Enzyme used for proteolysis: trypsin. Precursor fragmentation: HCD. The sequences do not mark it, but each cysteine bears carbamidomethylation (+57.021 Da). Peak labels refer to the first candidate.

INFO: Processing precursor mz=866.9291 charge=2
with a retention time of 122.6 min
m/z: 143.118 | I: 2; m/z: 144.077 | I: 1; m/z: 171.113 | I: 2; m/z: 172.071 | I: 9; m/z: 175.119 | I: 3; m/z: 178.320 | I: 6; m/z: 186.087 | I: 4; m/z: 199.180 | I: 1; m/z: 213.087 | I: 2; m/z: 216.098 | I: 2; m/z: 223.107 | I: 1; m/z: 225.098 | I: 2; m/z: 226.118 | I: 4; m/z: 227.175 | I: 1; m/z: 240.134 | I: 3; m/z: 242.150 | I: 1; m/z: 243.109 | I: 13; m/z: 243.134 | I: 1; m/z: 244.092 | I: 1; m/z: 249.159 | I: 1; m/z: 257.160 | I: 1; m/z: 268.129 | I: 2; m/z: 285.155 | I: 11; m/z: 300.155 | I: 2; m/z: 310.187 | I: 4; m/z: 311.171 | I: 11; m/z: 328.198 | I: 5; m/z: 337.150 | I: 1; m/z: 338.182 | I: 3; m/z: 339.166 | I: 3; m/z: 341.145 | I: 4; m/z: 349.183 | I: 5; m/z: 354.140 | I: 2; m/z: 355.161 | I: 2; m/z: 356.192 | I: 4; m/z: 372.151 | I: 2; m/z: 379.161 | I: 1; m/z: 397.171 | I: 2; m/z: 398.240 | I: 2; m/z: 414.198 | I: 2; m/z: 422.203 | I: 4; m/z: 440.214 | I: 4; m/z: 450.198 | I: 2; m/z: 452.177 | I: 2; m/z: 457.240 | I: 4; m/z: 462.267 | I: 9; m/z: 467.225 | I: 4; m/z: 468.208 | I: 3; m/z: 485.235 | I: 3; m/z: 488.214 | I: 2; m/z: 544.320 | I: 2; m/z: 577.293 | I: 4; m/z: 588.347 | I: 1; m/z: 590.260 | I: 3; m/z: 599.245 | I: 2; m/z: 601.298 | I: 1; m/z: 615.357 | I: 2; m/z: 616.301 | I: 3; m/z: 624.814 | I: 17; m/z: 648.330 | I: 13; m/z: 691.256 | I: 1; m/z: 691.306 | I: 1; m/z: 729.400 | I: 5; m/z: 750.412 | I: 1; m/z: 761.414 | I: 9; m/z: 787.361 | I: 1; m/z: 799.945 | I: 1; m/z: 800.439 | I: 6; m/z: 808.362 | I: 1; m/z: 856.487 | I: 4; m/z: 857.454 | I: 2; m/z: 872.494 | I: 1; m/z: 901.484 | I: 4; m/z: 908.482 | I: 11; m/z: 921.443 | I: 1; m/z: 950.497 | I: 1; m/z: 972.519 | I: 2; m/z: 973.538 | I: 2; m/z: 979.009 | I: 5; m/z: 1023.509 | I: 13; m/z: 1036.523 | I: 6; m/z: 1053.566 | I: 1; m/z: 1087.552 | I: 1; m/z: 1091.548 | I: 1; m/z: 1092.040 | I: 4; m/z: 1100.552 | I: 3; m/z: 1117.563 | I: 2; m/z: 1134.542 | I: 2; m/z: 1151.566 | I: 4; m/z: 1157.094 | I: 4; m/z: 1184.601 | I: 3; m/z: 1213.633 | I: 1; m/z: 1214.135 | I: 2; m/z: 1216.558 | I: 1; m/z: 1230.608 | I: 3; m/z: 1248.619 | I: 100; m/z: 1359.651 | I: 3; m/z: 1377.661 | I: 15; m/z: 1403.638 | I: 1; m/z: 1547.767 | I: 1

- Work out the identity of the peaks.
  1248.619 -> y11, 624.814 -> y11^2, 1377.661 -> y12, 648.330 -> y6, 1023.509 -> y9, 243.109 -> b3, 285.155 -> int. NGL, 908.482 -> y8, 172.071 -> int. NG, 462.267 -> y4, 761.414 -> y7, 349.183 -> y3, 328.198 -> a4, 1151.566 -> y10, 577.293 -> y5, 356.192 -> b4, 226.118 -> int. PQ, 457.240 -> a5, 467.225 -> b5-18, 186.087 -> b2, 341.145 -> int. PQD, 485.235 -> b5, 1359.651 -> y12-18, 339.166 -> b4-17, 468.208 -> b5-17, 338.182 -> b4-18, 616.301 -> y11-17^2, 1230.608 -> y11-18, 175.119 -> y1, 488.214 -> int. PQDF, 171.113 -> int. GL, 143.118 -> int. GL-28, 414.198 -> int. NGLE, 300.155 -> int. GLE, 225.098 -> b3-18, 355.161 -> int. EPQ, 1134.542 -> y10-17, 601.298 -> int. PQDFI, 1547.767 -> y14, 244.092 -> int. QD, 243.134 -> int. LE, 337.150 -> int. EPQ-18, 144.077 -> int. NG-28

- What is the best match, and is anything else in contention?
  ANGLEPQDFIADISSR, firm
Probably co-isolated: NTDFAAFIGAQSLQKPAEYDDPDATANANLAAR, 4+, precursor 867.42. Ions: 216.098 -> b2, 544.320 -> y5, 615.357 -> y6, 729.400 -> y7, 800.439 -> y8, 901.484 -> y9, 972.519 -> y10, 1087.552 -> y11, 1184.601 -> y12